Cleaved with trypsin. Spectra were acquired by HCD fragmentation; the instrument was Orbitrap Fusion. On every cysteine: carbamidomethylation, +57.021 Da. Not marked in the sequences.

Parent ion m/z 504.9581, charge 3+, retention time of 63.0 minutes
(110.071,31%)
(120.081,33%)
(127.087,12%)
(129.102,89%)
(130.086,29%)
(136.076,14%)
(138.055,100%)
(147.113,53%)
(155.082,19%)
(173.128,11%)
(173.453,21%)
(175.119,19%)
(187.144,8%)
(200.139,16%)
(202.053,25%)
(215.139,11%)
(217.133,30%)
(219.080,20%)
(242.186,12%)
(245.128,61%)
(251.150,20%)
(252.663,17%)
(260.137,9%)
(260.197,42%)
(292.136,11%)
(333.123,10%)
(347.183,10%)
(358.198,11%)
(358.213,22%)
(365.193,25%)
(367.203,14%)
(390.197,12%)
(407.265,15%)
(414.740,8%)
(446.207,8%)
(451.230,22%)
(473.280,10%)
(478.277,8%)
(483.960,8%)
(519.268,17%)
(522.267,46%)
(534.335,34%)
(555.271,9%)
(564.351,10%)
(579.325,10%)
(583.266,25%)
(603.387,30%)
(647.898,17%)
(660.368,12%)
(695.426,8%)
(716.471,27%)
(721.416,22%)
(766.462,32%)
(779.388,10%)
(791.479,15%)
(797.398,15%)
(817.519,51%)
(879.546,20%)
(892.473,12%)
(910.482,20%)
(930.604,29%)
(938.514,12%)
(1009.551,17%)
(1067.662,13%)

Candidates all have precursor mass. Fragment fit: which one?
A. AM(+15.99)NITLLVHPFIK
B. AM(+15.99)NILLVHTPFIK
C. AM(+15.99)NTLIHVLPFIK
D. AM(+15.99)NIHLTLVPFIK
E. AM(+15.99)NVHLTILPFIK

Which one? D, AM(+15.99)NIHLTLVPFIK. b and y ions matched: 12 for A, 12 for B, 11 for C, 20 for D and 9 for E.

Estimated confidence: 0.99
Peak assignments: {"imm. H": 110.071, "imm. F": 120.081, "y1-H2O": 129.102, "y1-NH3": 130.086, "y1": 147.113, "b2-CH4SO": 155.082, "internal LT-CO": 187.144, "internal LT": 215.139, "internal PF-CO": 217.133, "b2": 219.080, "y2-H2O": 242.186, "internal PF": 245.128, "internal IH": 251.150, "y4²⁺": 252.663, "y2": 260.197, "b5²⁺": 292.136, "b3": 333.123, "internal PFI": 358.213, "internal NIH": 365.193, "b7-H2O²⁺": 390.197, "y3": 407.265, "b4": 446.207, "internal NIHL": 478.277, "b5-CH4SO": 519.268, "y9²⁺": 534.335, "a5": 555.271, "b5": 583.266, "y5": 603.387, "y11²⁺": 647.898, "y6": 716.471, "y12²⁺": 721.416, "b7-H2O": 779.388, "b7": 797.398, "y7": 817.519, "b8-H2O": 892.473, "b8": 910.482, "y8": 930.604, "b9": 1009.551, "y9": 1067.662}